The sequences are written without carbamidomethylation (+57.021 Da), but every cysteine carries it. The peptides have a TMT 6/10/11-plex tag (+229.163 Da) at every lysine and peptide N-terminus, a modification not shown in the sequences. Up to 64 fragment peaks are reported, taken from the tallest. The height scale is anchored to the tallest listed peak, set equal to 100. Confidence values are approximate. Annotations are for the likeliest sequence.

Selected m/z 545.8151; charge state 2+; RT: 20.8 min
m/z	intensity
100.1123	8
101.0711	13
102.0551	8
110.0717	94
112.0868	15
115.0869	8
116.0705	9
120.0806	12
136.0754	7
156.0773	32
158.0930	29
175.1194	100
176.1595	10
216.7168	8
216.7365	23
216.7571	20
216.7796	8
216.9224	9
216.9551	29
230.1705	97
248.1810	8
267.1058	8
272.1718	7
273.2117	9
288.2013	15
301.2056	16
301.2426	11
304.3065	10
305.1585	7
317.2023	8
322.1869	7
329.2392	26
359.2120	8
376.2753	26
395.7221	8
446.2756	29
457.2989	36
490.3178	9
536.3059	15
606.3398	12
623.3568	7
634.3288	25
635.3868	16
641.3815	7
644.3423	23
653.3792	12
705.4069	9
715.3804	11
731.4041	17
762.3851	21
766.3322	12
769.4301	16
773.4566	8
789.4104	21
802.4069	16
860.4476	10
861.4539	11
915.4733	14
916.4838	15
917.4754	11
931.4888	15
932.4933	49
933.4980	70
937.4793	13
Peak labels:
175.12,y1 +R
322.19,y2 +F
634.33,y5 +PSQ
762.39,y6 +Q
329.24,b1 +V
457.30,b2 +Q
641.38,b4 +PS
769.43,b5 +Q
158.09,y1-NH3
305.16,y2-NH3
301.24,a1
101.07,imm Q
112.09,imm R-NH3
120.08,imm F
230.17,tag ion
Peptide call: VQPSQFR - 95%
Formula: C46[13C]4H80N13[15N]O13 | Monoisotopic mass: 1089.6134 Da | Matched intensity: 34% | Bond coverage: 5 of 6 | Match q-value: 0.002 | From protein: FERRY endosomal RAB5 effector complex subunit 3 (Ferry3, D4A770) | Species: Rattus norvegicus | Residues the ladder does not order: P3-S4

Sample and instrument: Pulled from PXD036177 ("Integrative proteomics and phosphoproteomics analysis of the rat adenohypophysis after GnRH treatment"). The sample analysed here came from Rattus norvegicus. The digesting enzyme was trypsin. Instrument and fragmentation method: Q Exactive HF, HCD.